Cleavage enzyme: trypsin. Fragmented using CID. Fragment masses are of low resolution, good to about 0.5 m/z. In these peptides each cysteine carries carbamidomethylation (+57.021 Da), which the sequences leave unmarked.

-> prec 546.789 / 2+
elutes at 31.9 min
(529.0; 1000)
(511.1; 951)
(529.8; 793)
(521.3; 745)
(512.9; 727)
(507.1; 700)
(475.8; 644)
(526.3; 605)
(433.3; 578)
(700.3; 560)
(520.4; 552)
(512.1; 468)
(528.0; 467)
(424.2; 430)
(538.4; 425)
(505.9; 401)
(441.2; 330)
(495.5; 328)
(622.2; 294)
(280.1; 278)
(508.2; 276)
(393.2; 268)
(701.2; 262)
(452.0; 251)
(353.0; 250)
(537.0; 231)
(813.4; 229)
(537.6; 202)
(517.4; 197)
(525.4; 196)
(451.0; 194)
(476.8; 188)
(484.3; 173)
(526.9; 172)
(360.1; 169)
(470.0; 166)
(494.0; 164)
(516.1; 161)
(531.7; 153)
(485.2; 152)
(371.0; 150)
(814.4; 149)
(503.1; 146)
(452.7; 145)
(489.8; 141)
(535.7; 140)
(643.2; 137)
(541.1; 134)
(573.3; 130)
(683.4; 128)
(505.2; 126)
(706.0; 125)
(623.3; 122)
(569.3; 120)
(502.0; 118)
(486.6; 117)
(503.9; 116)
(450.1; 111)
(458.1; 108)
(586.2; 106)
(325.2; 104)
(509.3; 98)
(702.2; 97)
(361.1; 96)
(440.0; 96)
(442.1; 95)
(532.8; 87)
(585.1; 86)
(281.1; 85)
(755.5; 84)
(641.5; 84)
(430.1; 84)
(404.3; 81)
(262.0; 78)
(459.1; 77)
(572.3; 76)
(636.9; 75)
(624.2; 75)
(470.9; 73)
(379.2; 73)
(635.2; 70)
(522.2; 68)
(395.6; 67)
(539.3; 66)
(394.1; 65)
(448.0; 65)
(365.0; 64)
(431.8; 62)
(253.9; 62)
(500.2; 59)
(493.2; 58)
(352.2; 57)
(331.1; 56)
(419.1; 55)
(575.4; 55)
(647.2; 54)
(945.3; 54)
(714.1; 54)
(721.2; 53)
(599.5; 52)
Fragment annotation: 262.0 [b3-H2O], 280.1 [b3], 393.2 [b4], 394.1 [b4 13C], 450.1 [b5], 458.1 [y3], 475.8 [y8++], 493.2 [a6], 511.1 [y9++], 521.3 [b6], 522.2 [b6 13C], 537.6 [parent-H2O++], 572.3 [y4], 635.2 [b7], 643.2 [y5], 700.3 [y6], 701.2 [y6 13C], 813.4 [y7], 814.4 [y7 13C]
First choice: AAHLGANPWR
Chance of being right: 0.99
PTMs: none | Elemental formula: C49H73N17O12 | Theoretical neutral mass: 1091.5625 Da | Bond coverage: 7 of 9 | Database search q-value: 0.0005